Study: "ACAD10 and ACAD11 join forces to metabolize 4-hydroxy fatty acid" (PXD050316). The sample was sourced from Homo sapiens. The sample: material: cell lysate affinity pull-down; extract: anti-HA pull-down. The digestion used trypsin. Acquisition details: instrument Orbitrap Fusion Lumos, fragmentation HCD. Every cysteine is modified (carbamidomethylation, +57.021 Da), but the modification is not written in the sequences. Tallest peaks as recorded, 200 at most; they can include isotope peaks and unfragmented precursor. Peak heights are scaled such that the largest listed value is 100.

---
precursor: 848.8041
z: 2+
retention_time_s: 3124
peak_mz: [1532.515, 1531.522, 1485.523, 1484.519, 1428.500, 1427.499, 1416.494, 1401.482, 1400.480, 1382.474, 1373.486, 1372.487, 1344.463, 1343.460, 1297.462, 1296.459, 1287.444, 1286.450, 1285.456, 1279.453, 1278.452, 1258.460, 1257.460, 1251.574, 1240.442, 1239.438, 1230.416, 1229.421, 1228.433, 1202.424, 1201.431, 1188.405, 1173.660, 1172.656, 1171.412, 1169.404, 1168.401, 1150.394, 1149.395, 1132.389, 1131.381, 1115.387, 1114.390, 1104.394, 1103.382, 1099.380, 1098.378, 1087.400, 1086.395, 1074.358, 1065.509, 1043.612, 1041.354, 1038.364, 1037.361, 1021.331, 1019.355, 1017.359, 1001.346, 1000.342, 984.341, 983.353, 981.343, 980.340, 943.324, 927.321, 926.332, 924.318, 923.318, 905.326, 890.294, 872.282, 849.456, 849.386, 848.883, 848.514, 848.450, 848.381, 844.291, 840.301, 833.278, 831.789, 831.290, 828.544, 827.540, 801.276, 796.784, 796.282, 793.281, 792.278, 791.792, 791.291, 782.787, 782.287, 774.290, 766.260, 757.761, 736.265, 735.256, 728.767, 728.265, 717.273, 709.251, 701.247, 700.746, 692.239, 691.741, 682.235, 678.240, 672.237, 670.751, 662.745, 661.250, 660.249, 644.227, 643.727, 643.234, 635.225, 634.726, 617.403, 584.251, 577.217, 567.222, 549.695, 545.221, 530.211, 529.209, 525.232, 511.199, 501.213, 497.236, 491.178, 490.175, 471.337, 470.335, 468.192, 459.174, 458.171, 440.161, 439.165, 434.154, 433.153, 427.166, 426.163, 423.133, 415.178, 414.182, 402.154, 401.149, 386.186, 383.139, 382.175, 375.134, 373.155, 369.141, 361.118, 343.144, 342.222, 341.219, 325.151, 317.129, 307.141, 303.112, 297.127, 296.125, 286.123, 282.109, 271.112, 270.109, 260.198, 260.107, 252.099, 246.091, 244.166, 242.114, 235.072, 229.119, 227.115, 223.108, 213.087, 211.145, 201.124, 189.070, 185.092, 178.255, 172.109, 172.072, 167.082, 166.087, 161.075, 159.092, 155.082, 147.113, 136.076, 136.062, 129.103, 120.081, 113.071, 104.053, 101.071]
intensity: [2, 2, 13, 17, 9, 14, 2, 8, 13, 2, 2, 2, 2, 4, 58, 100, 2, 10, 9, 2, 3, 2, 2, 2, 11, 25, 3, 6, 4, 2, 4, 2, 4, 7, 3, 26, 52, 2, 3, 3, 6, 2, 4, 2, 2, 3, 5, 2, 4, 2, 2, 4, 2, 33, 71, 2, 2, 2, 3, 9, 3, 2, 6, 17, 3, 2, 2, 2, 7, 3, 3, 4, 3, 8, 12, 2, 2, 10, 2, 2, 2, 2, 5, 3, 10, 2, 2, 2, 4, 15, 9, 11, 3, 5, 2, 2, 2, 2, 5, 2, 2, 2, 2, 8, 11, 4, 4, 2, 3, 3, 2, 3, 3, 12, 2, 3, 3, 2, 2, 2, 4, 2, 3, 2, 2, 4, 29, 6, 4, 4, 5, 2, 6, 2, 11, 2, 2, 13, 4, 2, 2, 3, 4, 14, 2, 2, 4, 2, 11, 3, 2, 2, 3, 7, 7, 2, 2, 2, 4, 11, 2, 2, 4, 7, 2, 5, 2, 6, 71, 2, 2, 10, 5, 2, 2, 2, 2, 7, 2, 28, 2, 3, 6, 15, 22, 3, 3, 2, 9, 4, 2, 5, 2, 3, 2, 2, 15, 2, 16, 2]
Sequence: no confident match
Observed mass: 1695.594 Da